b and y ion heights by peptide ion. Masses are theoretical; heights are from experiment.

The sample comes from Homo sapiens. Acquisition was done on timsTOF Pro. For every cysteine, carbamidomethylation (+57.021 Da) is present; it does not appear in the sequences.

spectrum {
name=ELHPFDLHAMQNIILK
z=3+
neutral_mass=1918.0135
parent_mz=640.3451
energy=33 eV
Product m/z|norm. int.|annotation
373.281|70|y3
380.193|66|b3
495.246|79|b8++
530.764|87|b9++
534.305|67|y9++
717.335|100|b12++
721.895|72|y12++
728.466|54|y6
739.341|54|b6
770.421|60|y13++
773.877|60|b13++
852.425|61|b7
859.507|36|y7
930.544|25|y8
989.484|99|b8
}

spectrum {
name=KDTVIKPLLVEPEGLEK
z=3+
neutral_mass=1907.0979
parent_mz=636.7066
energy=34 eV
Product m/z|norm. int.|annotation
336.682|100|y6++
389.239|74|y3
444.245|39|b4
446.261|34|y4
557.329|31|b5
672.356|60|y6
801.399|82|y7
895.561|76|b8
900.467|57|y8
1013.551|46|y9
}

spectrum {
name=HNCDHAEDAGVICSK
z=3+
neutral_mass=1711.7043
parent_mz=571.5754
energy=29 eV
Product m/z|norm. int.|annotation
252.109|30|b2
332.616|33|b5++
368.135|41|b6++
394.175|44|y3
412.140|18|b3
432.656|100|b7++
490.170|37|b8++
507.260|58|y4
525.688|81|b9++
527.167|41|b4
554.199|53|b10++
603.733|41|b11++
651.293|63|y12++
663.349|84|y6
664.226|32|b5
731.308|24|y13++
734.387|44|y7
788.330|35|y14++
849.413|60|y8
978.456|23|y9
1049.493|44|y10
1107.391|12|b10
1206.459|8|b11
}

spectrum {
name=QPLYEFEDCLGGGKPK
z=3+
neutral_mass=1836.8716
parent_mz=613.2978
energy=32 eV
Product m/z|norm. int.|annotation
244.166|57|y2
339.203|45|b3
429.282|89|y4
486.303|46|y5
530.758|64|y10++
543.325|60|y6
631.309|71|b5
656.409|76|y7
668.814|100|y12++
750.345|63|y13++
778.377|79|b6
816.440|60|y8
907.420|42|b7
931.467|30|y9
1022.447|67|b8
1060.509|16|y10
1207.578|32|y11
}

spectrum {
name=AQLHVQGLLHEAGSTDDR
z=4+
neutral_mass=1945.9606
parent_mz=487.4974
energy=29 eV
Product m/z|norm. int.|annotation
290.146|45|y2
405.173|100|y3
494.210|56|y9++
506.221|39|y4
549.314|56|b5
635.805|69|y12++
650.274|56|y6
677.373|51|b6
721.311|56|y7
749.368|6|y14++
847.478|27|b8
850.354|44|y8
987.413|57|y9
1270.602|84|y12
}

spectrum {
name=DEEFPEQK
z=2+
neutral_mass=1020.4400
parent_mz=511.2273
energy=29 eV
Product m/z|norm. int.|annotation
245.077|90|b2
275.171|65|y2
374.119|51|b3
501.267|100|y4
648.335|62|y5
777.378|32|y6
}